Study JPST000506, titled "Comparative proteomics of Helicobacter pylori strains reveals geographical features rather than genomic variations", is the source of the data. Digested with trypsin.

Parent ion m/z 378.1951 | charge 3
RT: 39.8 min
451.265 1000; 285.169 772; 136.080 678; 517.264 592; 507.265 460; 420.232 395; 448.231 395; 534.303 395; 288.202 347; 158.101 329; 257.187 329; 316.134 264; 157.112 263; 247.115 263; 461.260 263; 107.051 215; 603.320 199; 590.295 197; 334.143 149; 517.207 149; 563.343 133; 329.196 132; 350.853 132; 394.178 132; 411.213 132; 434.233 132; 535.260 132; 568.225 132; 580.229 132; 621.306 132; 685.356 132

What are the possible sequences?
RQYSM(ox)YLR (0.98)

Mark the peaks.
{"b2": 285.169, "y2": 288.202, "a3": 420.232, "b3": 448.231, "y3": 451.265, "a4": 507.265, "y4-CH4SO": 534.303, "b4": 535.260}

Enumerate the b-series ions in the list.
b2, b3 and b4.